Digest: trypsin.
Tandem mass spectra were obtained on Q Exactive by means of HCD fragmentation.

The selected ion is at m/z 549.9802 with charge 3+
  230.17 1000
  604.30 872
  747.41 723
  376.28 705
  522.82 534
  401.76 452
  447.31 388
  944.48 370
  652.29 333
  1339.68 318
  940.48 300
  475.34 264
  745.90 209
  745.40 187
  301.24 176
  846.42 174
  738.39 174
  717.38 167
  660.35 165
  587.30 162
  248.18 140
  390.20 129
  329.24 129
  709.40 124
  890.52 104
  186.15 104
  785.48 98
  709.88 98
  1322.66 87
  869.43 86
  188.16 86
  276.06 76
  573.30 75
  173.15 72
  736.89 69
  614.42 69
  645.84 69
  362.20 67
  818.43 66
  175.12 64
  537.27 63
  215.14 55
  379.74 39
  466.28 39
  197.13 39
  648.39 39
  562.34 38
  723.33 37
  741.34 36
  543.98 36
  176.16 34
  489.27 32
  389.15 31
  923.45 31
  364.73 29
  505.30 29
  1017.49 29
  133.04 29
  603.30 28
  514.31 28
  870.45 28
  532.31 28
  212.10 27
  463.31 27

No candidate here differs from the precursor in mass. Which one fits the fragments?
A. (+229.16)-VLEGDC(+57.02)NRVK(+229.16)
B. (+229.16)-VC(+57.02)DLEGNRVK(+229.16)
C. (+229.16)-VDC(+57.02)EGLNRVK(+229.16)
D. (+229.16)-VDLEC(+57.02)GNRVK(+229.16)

Selected: B, (+229.16)-VC(+57.02)DLEGNRVK(+229.16). For the b and y ions, the match counts are 6 for A, 13 for B, 8 for C and 8 for D.

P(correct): 0.99
Fragment annotation: 376.28 = y1 | 475.34 = y2 | 401.76 = y5²⁺ | 466.28 = y6²⁺ | 522.82 = y7²⁺ | 660.35 = y9²⁺ | 329.24 = b1 | 489.27 = b2 | 604.30 = b3 | 717.38 = b4 | 846.42 = b5 | 1017.49 = b7 | 587.30 = b8²⁺ | 614.42 = y3-NH3 | 364.73 = y4-NH3²⁺ | 785.48 = y5-NH3 | 514.31 = y7-NH3²⁺ | 301.24 = a1 | 818.43 = a5 | 543.98 = p-H2O³⁺ | 276.06 = int. C(+57.02)D | 389.15 = int. C(+57.02)DL | 133.04 = imm. C(cam) | 230.17 = whole tag